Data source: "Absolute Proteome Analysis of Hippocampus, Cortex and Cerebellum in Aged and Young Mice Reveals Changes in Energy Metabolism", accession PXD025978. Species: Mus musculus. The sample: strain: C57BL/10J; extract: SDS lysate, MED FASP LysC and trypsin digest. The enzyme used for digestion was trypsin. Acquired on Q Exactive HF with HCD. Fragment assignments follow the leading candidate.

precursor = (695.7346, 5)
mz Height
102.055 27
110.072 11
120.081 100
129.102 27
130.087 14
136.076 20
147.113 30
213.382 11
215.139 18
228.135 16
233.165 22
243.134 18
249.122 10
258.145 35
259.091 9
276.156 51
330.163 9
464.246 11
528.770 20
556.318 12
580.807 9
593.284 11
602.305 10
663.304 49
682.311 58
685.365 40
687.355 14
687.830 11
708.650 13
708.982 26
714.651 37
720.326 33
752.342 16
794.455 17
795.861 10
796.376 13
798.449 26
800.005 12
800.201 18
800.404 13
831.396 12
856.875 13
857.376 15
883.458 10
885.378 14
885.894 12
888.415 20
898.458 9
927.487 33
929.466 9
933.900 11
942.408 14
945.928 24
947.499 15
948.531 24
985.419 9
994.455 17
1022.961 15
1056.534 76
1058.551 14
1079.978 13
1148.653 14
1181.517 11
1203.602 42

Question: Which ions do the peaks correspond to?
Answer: 147.113 y1, 276.156 y2, 985.419 y8, 795.861 y13^2, 831.396 y14^2, 888.415 y15^2, 945.928 y16^2, 994.455 y17^2, 663.304 y17^3, 1022.961 y18^2, 682.311 y18^3, 1079.978 y19^2, 720.326 y19^3, 556.318 b5, 685.365 b6, 798.449 b7, 927.487 b8, 464.246 b8^2, 1056.534 b9, 528.770 b9^2, 1203.602 b10, 602.305 b10^2, 129.102 y1-H2O, 130.087 y1-NH3, 258.145 y2-H2O, 215.139 int. EL-CO, 228.135 int. IN, 243.134 int. EL, 259.091 int. EE, 102.055 imm. E, 110.072 imm. H, 120.081 imm. F, 136.076 imm. Y

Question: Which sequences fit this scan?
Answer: TNRLAELEEFINGPN[Deamidated]NAHIQQVGDRCYDEK (90%); or TNRLAELEEFINGPNN[Deamidated]AHIQQVGDRCYDEK (10%)

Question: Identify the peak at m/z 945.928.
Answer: The peak at m/z 945.928 is the ion y16^2, which here means the last 16 residues (NNAHIQQVGDRCYDEK), charge 2+.

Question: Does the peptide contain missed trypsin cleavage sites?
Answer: 2, located after R3 and R25.

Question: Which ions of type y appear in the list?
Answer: y1, y2, y8, y13, y14, y15, y16, y17, y18 and y19.

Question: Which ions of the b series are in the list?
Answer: b5, b6, b7, b8, b9 and b10.